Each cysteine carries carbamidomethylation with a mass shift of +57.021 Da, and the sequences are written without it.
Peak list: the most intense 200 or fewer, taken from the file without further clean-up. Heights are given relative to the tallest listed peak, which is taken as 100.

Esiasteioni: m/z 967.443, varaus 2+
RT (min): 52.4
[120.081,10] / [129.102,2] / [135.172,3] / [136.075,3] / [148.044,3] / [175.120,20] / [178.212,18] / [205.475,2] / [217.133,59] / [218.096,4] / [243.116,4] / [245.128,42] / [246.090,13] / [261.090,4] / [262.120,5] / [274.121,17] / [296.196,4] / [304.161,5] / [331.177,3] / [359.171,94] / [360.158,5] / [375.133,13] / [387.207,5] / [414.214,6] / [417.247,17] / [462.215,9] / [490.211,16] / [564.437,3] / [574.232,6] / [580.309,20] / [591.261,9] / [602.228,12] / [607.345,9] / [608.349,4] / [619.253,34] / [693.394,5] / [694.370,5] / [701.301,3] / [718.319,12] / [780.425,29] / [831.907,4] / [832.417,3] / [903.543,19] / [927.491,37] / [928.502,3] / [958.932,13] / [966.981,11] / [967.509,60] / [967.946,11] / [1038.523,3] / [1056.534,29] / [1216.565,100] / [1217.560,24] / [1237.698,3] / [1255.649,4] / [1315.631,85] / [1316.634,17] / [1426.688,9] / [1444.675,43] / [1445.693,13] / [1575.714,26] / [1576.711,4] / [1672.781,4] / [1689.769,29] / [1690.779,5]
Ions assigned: 175.120 = y1 +R | 304.161 = y2 +E | 417.247 = y3 +L | 580.309 = y4 +Y | 693.394 = y5 +L | 780.425 = y6 +S | 927.491 = y7 +F | 1056.534 = y8 +E | 1216.565 = y9 +C | 1315.631 = y10 +V | 1444.675 = y11 +E | 1575.714 = y12 +M | 1689.769 = y13 +N | 245.128 = b2 +PF | 359.171 = b3 +N | 490.211 = b4 +M | 619.253 = b5 +E | 718.319 = b6 +V | 1038.523 = y8-H2O | 602.228 = b5-NH3 | 701.301 = b6-NH3 | 217.133 = a2 | 331.177 = a3 | 462.215 = a4 | 591.261 = a5 | 958.932 = prec-NH3^2 | 218.096 = int. NM-CO | 246.090 = int. NM | 261.090 = int. ME | 262.120 = int. FN | 360.158 = int. MEV | 375.133 = int. NME | 120.081 = imm(F) | 136.075 = imm(Y) | 928.502 = y7 M+1 | 1217.560 = y9 M+1 | 1316.634 = y10 M+1 | 1445.693 = y11 M+1 | 1576.711 = y12 M+1 | 1690.779 = y13 M+1
Candidate peptides:
1. PFNMEVCEFSLYLER [99%]
Formula: C87H128N20O26S2
Theoretical neutral mass: 1932.8750 Da
Bonds covered: 13 of 14
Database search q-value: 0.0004
Measured neutral mass: 1932.871 Da
Peptide ends: one end was not made by the enzyme

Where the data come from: The fragmentation method was HCD, and the measurements were made on Orbitrap Fusion ETD. The peptides are synthetic standards.